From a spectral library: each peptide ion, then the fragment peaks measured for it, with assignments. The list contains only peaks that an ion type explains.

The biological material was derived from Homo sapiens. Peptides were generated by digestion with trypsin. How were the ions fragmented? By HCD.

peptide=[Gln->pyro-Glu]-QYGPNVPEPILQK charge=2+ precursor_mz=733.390
129.103 8 y1-H2O
130.087 2 y1-NH3
136.076 2 immonium Y
147.113 7 y1
183.151 2 int(PI-CO)
211.145 4 int(PI)
212.103 38 int(PN)
227.103 7 int(PE)
242.150 2 int(LQ)
257.161 4 y2-H2O
258.145 5 y2-NH3
269.125 35 int(GPN)
275.103 2 b2
275.171 4 y2
311.171 3 int(PNV)
324.228 3 int(PIL)
368.191 3 int(GPNV)
388.256 15 y3
437.239 11 int(PEPI)
452.286 4 int(PILQ)
525.211 3 b5-H2O
526.198 3 b5-NH3
543.222 22 b5
550.325 9 int(PEPIL)
559.318 2 y10-NH3++
598.394 38 y5
614.299 3 a6
642.290 55 b6
678.380 9 int(PEPILQ)
807.471 3 y7-NH3
824.488 100 y7
923.560 7 y8
Assignment confidence: 0.99